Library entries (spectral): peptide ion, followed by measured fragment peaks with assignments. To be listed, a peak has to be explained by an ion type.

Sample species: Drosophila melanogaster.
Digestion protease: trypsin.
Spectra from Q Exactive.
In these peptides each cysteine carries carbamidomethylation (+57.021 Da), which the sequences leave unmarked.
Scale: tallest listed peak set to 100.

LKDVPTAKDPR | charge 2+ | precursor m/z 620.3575
86.097/7% "L/I immonium"
175.119/7% "y1"
242.186/4% "b2"
272.172/100% "y2"
343.199/1% "internal-KDV"
357.213/5% "b3"
398.243/1% "internal-PTAK"
428.289/3% "a4"
456.282/4% "b4"
513.270/12% "internal-PTAKD"
784.430/22% "y7"
883.494/3% "y8"
950.531/9% "b9-H2O"
968.541/27% "b9"
998.530/7% "y9"
ID confidence: very strong

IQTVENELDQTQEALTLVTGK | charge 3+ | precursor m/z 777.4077
187.143/12% "internal-LT-CO"
204.134/32% "y2"
212.102/18% "internal-QT-H2O"
215.138/17% "internal-LT"
216.097/13% "internal-EN-CO"
225.123/24% "b2-NH3"
229.117/12% "internal-VE"
230.113/27% "internal-QT"
242.149/73% "b2"
244.092/35% "internal-EN"
305.181/99% "y3"
325.186/23% "b3-H2O"
343.196/33% "b3"
357.176/17% "internal-NEL"
404.249/52% "y4"
424.255/23% "b4-H2O"
458.226/12% "internal-QTVE"
472.199/12% "internal-VENE"
517.333/41% "y5"
521.301/13% "y10-H2O++"
571.309/18% "b5"
618.381/76% "y6"
668.324/16% "b6-NH3"
731.464/62% "y7"
796.382/19% "b7-H2O"
797.370/19% "b7-NH3"
802.501/91% "y8"
814.392/48% "b7"
931.543/100% "y9"
1042.568/28% "y10-NH3"
1059.603/55% "y10"
1160.651/44% "y11"
1271.670/13% "y12-NH3"
1403.737/21% "y13"
ID confidence: very strong

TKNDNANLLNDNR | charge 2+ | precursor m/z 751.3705
175.120/9% "y1"
230.150/34% "b2"
289.164/47% "y2"
344.197/39% "b3"
459.221/17% "b4"
518.232/16% "y4"
631.319/37% "y5"
700.848/12% "y12++"
742.372/12% "parent-H2O++"
742.865/13% "parent-NH3++"
743.362/15% "parent-NH3++ iso1"
858.445/42% "y7"
929.488/41% "y8"
1043.516/29% "y9"
1158.554/33% "y10"
1272.590/100% "y11"
ID confidence: very strong